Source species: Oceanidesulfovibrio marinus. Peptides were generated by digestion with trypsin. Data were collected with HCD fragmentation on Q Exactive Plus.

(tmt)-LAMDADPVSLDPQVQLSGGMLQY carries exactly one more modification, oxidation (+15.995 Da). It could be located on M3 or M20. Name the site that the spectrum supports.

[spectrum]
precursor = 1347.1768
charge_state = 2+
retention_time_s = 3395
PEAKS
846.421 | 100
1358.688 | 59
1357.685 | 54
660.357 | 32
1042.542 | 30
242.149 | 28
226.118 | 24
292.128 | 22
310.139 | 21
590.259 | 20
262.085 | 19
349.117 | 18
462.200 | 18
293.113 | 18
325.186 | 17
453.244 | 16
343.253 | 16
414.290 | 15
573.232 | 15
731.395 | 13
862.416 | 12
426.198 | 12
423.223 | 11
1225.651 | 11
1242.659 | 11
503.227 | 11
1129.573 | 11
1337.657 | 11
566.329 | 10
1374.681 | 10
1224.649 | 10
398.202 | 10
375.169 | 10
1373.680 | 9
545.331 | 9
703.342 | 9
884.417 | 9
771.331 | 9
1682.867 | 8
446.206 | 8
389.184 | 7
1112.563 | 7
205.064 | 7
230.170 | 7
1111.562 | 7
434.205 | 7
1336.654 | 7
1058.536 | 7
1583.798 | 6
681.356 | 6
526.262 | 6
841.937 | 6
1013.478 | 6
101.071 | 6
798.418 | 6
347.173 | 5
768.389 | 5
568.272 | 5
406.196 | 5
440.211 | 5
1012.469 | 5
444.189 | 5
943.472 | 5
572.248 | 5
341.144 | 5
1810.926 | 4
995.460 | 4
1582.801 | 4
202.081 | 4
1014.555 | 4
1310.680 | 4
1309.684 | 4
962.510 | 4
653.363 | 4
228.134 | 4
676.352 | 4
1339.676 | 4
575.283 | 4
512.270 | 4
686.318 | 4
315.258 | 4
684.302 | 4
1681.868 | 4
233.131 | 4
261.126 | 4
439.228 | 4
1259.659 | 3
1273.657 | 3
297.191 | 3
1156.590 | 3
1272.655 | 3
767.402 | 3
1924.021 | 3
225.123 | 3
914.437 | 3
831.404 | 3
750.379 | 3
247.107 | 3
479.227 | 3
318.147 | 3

ion(s): b4 at 660.357, b6 at 846.421 and b11 at 1357.685 | fits: M20 | does not fit: M3. The site is M20, and the peptide is written (tmt)-LAMDADPVSLDPQVQLSGGM(ox)LQY.

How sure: confident, 99%
Fragment matches:
- b6, 846.421
- b11+i, 1358.688
- b11, 1357.685
- b4, 660.357
- b8, 1042.542
- internal-QL, 242.149
- internal-PQ, 226.118
- y2-H2O, 292.128
- y2, 310.139
- internal-GGM(ox), 262.085
- internal-SGGM(ox), 349.117
- y2-NH3, 293.113
- internal-PQV, 325.186
- internal-PQVQ, 453.244
- b1, 343.253
- b2, 414.290
- b5, 731.395
- y3, 423.223
- b10-H2O+i, 1225.651
- b10, 1242.659
- b9, 1129.573
- y12+i, 1337.657
- internal-PQVQL, 566.329
- b10-H2O, 1224.649
- internal-GGM(ox)L, 375.169
- b3, 545.331
- y8, 884.417
- y7, 771.331
- internal-GM(ox)LQ, 446.206
- internal-M(ox)LQ, 389.184
- internal-GM(ox), 205.064
- cleaved tag, 230.170
- y12, 1336.654
- b13+i, 1583.798
- y9+i, 1013.478
- Q immonium, 101.071
- y3-NH3, 406.196
- internal-DPQV, 440.211
- y9, 1012.469
- b7, 943.472
- internal-DPQ, 341.144
- b13, 1582.801
- internal-SGG, 202.081
- internal-PQVQLS, 653.363
- internal-QV, 228.134
- b11-H2O, 1339.676
- internal-PVSLD, 512.270
- a1, 315.258
- y6, 684.302
- b14, 1681.868
- internal-M(ox)L-CO, 233.131
- internal-M(ox)L, 261.126
- y12-CH4SO+i, 1273.657
- y12-CH4SO, 1272.655
- internal-GM(ox)L, 318.147